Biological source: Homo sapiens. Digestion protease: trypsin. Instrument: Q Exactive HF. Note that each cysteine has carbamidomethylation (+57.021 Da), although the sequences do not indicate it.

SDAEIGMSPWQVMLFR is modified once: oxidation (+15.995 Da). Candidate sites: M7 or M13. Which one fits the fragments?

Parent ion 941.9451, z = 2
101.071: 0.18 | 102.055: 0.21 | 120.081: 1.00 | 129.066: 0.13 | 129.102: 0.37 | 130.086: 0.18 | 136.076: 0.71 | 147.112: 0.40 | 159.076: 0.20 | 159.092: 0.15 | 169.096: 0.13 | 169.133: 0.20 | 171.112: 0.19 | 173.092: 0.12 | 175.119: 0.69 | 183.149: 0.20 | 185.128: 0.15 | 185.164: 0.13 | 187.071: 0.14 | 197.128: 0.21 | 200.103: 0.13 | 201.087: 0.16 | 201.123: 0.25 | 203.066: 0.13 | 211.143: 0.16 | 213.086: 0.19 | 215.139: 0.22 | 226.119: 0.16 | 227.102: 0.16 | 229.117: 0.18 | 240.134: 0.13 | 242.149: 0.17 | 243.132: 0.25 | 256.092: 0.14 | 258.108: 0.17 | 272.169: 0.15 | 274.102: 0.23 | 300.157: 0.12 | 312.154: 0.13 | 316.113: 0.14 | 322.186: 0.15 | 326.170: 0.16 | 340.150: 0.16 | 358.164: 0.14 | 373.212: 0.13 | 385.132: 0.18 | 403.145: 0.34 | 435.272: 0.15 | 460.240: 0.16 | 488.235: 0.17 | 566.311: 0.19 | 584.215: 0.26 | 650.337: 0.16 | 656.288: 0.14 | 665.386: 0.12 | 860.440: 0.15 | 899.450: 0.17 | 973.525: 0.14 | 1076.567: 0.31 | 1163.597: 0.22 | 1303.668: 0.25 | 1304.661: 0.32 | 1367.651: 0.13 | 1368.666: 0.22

So it is M7: SDAEIGM[Oxidation]SPWQVMLFR. Judged by y4 at 566.311, y8 at 1076.567 and y9 at 1163.597, the fit is to M7 and not to M13.

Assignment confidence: almost certain
Interpreted peaks: imm Q (101.071); imm E (102.055); imm F (120.081); imm W (159.092); y1 (175.119); b2 (203.066); b3-H2O (256.092); b3 (274.102); EIG internal (300.157); DAE internal (316.113); y2 (322.186); b4-H2O (385.132); b4 (403.145); y3 (435.272); y4 (566.311); b7-CH4SO (656.288); y5 (665.386); y8 (1076.567); y9 (1163.597); y11 (1367.651); y11 M+1 (1368.666)